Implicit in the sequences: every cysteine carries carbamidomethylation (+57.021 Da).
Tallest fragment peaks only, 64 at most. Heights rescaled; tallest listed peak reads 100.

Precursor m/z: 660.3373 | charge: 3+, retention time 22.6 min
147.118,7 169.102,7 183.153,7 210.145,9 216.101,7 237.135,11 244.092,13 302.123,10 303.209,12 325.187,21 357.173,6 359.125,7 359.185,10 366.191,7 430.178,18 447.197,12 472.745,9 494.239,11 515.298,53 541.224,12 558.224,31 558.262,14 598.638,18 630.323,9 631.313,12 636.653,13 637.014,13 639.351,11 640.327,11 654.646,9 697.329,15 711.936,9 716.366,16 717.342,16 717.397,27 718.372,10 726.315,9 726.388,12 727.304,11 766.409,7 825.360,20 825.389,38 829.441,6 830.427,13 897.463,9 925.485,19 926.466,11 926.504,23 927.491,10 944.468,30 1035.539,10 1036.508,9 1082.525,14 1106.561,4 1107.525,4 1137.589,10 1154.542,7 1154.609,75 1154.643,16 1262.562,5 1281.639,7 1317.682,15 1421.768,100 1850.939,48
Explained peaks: 303.209 -> y2 +RK, 515.298 -> y4 +PD, 630.323 -> y5 +D, 717.342 -> y6 +S, 359.185 -> y6(2+), 830.427 -> y7 +L, 944.468 -> y8 +N, 472.745 -> y8(2+), 1154.609 -> y10 +PL, 1421.768 -> y13 +PAV, 897.463 -> y16(2+) +PM[Oxidation]Q, 1850.939 -> y17 +G, 636.653 -> y18(3+) +G, 430.178 -> b5, 558.224 -> b6 +Q, 726.315 -> b8 +PA, 825.389 -> b9 +V, 1035.539 -> b11 +PL, 926.466 -> y8-H2O, 1137.589 -> y10-NH3, 766.409 -> y14-H2O(2+), 325.187 -> internal PLN, 640.327 -> internal PLNLSD
Call: AGGPM[Oxidation]QPAVPLNLSDPDRK (confidence 99%)
Calculated mass: 1977.9942 Da
Precursor error: -2.1 ppm
Explained intensity: 55%
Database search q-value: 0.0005
Residues whose order the peaks leave open: P4-M5, P7-A8, P10-L11, P16-D17, R18-K19

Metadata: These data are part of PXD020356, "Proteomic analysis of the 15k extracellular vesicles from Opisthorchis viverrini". The material is from Opisthorchis viverrini. The peptides come from proteins digested with trypsin. The measurements were made on TripleTOF 6600.